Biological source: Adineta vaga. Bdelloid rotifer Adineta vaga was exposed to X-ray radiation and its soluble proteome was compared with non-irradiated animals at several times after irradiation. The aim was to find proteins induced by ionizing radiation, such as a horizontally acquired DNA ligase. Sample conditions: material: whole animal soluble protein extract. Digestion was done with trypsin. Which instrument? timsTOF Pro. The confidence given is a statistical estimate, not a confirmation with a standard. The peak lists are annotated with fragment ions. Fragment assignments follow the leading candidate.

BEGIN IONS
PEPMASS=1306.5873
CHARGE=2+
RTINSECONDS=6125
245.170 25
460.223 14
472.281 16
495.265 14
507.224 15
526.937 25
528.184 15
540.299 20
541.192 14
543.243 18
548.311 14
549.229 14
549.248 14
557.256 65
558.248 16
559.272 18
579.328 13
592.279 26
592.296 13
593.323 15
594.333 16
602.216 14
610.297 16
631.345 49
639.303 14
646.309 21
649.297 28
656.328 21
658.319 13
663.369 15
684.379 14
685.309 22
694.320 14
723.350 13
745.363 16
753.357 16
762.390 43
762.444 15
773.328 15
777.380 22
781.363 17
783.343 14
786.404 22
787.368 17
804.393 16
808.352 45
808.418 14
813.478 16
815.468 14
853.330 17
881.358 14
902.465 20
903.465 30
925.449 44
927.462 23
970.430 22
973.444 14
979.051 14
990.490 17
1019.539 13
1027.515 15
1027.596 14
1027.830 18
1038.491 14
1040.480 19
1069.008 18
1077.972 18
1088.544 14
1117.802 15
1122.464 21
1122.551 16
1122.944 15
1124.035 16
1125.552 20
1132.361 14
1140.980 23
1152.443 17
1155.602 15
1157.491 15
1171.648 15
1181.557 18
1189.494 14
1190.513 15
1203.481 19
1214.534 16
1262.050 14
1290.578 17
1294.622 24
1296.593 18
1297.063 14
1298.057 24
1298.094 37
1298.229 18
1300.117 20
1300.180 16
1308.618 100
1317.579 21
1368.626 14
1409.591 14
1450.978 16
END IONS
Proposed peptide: no peptide assigned